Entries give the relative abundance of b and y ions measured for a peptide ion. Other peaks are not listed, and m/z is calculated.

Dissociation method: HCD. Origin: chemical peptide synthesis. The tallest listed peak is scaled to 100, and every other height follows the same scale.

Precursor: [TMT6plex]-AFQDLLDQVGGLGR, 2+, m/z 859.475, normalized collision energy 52
175.119   52 = y1
232.140   15 = y2
301.207   100 = b1
345.224   5 = y3
402.246   8 = y4
448.276   31 = b2
459.267   10 = y5
558.336   5 = y6
576.334   13 = b3
686.394   14 = y7
691.361   84 = b4
801.421   2 = y8
804.445   11 = b5
917.529   2 = b6
1027.589   2 = y10
1032.556   5 = b7

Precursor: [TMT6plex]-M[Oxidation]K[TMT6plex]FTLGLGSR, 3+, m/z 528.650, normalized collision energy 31
175.119   83 = y1
319.172   8 = y3
367.735   25 = b2++
377.206   17 = b1
441.270   25 = b3++
489.278   58 = y5
491.793   42 = b4++
548.335   50 = b5++
576.846   50 = b6++
602.362   50 = y6
604.372   100 = y9++
633.388   50 = b7++
661.899   75 = b8++
703.410   33 = y7
705.415   67 = b9++
850.478   33 = y8

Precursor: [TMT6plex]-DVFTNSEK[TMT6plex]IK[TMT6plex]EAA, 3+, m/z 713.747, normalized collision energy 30
345.197   54 = b1
444.266   29 = b2
559.371   46 = y6++
591.334   22 = b3
623.892   11 = y7++
647.393   30 = y4
667.408   25 = y8++
690.382   100 = b8++
692.382   17 = b4
724.430   12 = y9++
746.924   28 = b9++
760.477   15 = y5
774.953   21 = y10++
806.425   11 = b5
848.488   34 = y11++
893.457   5 = b6
898.022   41 = y12++
1022.499   11 = b7

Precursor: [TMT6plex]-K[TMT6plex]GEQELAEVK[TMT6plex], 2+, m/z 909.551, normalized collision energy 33
376.276   100 = y1
475.344   76 = y2
515.800   10 = b5++
587.428   48 = b1
604.387   16 = y3
607.861   17 = b7++
672.382   69 = b8++
675.424   11 = y4
721.916   16 = b9++
773.492   16 = b3
788.508   36 = y5
901.551   13 = b4
1030.593   56 = b5
1143.677   42 = b6
1214.714   20 = b7
1231.673   51 = y9
1343.757   73 = b8
1442.826   40 = b9

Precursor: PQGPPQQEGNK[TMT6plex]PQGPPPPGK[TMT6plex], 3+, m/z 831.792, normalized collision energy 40
226.119   38 = b2
265.679   8 = y3++
283.140   28 = b3
314.205   16 = y4++
362.731   8 = y5++
376.276   15 = y1
380.193   19 = b4
411.258   8 = y6++
433.297   11 = y2
477.246   2 = b5
530.350   53 = y3
605.304   2 = b6
627.403   100 = y4
695.867   7 = b11++
724.456   63 = y5
730.953   5 = y10++
816.485   8 = y12++
821.508   26 = y6
878.530   22 = y7
881.007   6 = y13++
945.036   4 = y14++
1033.470   3 = b10
1057.592   6 = y16++
1103.641   27 = y9
1390.728   4 = b11

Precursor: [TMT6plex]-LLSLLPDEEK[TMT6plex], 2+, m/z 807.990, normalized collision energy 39
343.254   64 = b1
376.276   33 = y1
423.724   2 = y5++
456.338   39 = b2
505.318   18 = y2
543.370   69 = b3
634.361   44 = y3
656.454   66 = b4
749.388   6 = y4
769.539   49 = b5
846.441   100 = y5
959.525   22 = y6
981.618   9 = b7
1072.609   8 = y7
1110.661   2 = b8
1159.641   14 = y8
1239.703   2 = b9
1272.725   10 = y9

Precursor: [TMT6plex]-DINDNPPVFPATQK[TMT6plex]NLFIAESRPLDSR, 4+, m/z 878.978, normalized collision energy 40
175.119   10 = y1
262.151   100 = y2
345.197   24 = b1
377.178   1 = y3
415.728   5 = y7++
458.281   12 = b2
572.324   13 = b3
587.315   9 = y5
687.351   56 = b4
702.386   1 = y12++
758.092   3 = y18+++
801.394   64 = b5
807.115   1 = y19+++
830.448   3 = y7
872.488   1 = y21+++
898.447   5 = b6
995.500   1 = b7
1030.528   2 = y9
1052.589   1 = y16++
1088.108   1 = y17++
1094.568   4 = b8
1136.634   7 = y18++
1210.168   2 = y19++
1241.636   2 = b9
1308.229   2 = y21++

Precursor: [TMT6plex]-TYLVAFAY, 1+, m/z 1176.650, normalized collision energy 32
253.118   1 = y2
331.218   23 = b1
494.281   54 = b2
607.365   100 = b3
706.434   76 = b4
777.471   60 = b5
924.539   14 = b6
995.576   6 = b7

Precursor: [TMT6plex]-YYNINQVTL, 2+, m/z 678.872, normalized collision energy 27
132.102   5 = y1
233.150   92 = y2
332.218   11 = y3
393.234   3 = b1
460.277   3 = y4
556.297   12 = b2
670.340   100 = b3
783.424   84 = b4
897.467   55 = b5
1025.525   91 = b6
1124.594   58 = b7

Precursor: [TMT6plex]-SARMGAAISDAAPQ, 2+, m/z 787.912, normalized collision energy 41
147.076   48 = y1
244.129   100 = y2
315.166   3 = y3
317.202   2 = b1
388.239   3 = b2
437.742   8 = b7++
494.284   3 = b8++
537.800   3 = b9++
544.340   3 = b3
595.313   97 = b10++
630.832   14 = b11++
675.381   2 = b4
803.440   2 = b6
874.477   4 = b7
1189.620   36 = b10
1331.694   3 = b12